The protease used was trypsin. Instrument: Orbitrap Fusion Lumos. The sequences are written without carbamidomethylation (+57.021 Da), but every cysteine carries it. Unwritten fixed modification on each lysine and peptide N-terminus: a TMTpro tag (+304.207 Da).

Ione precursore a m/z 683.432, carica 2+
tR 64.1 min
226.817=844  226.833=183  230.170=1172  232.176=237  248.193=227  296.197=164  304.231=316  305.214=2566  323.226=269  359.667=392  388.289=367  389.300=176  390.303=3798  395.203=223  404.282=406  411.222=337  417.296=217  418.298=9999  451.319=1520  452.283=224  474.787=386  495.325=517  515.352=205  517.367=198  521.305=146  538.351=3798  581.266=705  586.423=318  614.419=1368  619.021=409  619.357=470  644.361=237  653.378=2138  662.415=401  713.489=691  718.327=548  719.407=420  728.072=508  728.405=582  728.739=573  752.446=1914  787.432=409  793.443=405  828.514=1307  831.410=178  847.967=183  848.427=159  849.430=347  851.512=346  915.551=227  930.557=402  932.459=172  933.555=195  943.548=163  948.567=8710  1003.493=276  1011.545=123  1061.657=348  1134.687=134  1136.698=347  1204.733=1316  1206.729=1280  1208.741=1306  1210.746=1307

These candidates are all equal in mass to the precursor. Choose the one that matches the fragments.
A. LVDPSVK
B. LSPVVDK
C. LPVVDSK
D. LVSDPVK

LPVVDSK, option C.

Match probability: 99%
Fragment annotation: b1 at 418.298, y6 at 948.567, a1 at 390.303, y2 at 538.351, whole tag at 305.214, y3 at 653.378, y4 at 752.446, y1 at 451.319, b3 at 614.419, b5 at 828.514, b4 at 713.489, y6-H2O at 930.557, y6++ at 474.787, y5 at 851.512, PVVD internal at 411.222, a3 at 586.423, b6 at 915.551, b2 at 515.352, PVV internal at 296.197